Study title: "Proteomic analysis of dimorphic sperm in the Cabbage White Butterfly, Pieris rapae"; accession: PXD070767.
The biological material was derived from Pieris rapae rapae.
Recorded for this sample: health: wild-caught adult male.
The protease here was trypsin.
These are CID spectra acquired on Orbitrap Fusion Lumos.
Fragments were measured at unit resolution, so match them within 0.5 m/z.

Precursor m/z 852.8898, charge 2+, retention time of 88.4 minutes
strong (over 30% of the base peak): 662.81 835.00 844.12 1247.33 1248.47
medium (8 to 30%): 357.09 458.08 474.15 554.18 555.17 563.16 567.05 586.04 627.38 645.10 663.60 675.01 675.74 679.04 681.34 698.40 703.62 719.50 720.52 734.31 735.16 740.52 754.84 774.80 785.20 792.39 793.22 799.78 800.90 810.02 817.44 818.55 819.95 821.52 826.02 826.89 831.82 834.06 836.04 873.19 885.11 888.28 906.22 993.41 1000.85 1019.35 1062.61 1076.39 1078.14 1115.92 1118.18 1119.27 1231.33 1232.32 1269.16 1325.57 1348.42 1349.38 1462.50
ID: (cam)-DALTPEDIYEYYR
Posterior probability: 0.35
Ions assigned:
- 793.22: y5
- 906.22: y6 +I
- 1247.33: y9 +PED
- 1348.42: y10 +T
- 357.09: b3 +(cam)-DAL
- 458.08: b4 +T
- 888.28: y6-H2O
- 844.12: prec-H2O²⁺
- 1248.47: y9 13C